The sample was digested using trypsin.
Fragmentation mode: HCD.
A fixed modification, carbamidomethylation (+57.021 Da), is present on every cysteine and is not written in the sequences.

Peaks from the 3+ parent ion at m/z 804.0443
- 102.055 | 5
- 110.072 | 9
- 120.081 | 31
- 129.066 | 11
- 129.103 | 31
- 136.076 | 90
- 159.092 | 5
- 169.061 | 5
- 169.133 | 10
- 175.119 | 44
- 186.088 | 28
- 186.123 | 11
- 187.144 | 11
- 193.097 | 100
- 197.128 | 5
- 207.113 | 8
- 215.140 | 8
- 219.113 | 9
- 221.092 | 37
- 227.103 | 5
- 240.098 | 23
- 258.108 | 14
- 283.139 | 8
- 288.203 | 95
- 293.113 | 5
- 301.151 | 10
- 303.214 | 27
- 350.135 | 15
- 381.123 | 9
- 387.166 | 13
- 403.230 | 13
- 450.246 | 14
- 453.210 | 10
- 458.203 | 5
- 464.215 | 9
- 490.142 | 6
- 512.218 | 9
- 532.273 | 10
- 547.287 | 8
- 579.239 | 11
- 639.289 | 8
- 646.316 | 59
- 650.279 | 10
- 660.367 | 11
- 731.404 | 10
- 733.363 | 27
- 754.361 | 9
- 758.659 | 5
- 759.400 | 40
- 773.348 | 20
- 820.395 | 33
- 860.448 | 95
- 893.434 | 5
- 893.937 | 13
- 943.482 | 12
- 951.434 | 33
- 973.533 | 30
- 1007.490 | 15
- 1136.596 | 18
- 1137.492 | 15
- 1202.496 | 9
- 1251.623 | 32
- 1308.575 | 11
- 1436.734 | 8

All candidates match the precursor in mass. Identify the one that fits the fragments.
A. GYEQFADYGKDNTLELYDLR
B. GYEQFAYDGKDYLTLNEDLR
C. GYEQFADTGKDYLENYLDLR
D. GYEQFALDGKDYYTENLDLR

Best fit: B
Matched b and y ions stand at 9 for A, 14 for B, 6 for C and 8 for D.

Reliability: very strong
Marked peaks:
mz,ion
175.119,y1
288.203,y2
403.230,y3
532.273,y4
646.316,y5
759.400,y6
860.448,y7
973.533,y8
1136.596,y9
1251.623,y10
1436.734,y12
893.434,y15^2
221.092,b2
350.135,b3
193.097,a2
186.123,int. GK
187.144,int. LT-CO
197.128,int. LT-H2O
215.140,int. LT
219.113,int. FA
240.098,int. EQ-H2O
258.108,int. EQ
293.113,int. YE
301.151,int. DGK
464.215,int. YDGK
102.055,imm E
120.081,imm F
136.076,imm Y